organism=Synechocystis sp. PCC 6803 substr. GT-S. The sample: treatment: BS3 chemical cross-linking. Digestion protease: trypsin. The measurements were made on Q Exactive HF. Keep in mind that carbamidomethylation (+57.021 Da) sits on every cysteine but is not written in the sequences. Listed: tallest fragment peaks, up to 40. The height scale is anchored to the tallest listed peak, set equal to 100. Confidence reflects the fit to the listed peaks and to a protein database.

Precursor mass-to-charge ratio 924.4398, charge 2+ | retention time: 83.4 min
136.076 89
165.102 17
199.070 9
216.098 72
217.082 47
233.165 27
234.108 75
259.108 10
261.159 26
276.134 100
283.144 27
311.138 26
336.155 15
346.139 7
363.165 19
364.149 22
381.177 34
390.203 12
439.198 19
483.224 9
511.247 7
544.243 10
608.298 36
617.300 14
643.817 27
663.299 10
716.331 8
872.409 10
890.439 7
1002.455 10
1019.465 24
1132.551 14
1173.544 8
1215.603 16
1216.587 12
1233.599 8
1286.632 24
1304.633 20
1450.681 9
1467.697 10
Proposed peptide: FLEGSELNELTAYFQS
Conf.: 0.99
Modifications: none | Formula: C84H122N18O29 | Monoisotopic mass: 1846.8625 Da | Bond coverage: 9 of 15 | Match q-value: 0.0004 | Protein match: Phycobiliprotein ApcE (apcE, Q55544) | Residues whose order the peaks leave open: F1-L2, G4-E6, L7-E9, Q15-S16
Identified fragments:
136.076	imm. Y
216.098	y2-H2O
217.082	y2-NH3
233.165	a2
234.108	y2
261.159	b2
276.134	int(FQ)
283.144	int(YF-CO)
311.138	int(YF)
336.155	int(TAY)
363.165	y3-H2O
364.149	y3-NH3
381.177	y3
390.203	b3
439.198	int(YFQ)
483.224	int(TAYF)
544.243	y4
663.299	b6
716.331	y6
872.409	b8-H2O
1019.465	b9
1132.551	b10
1233.599	b11
1286.632	b12-H2O
1304.633	b12
1450.681	b13-NH3
1467.697	b13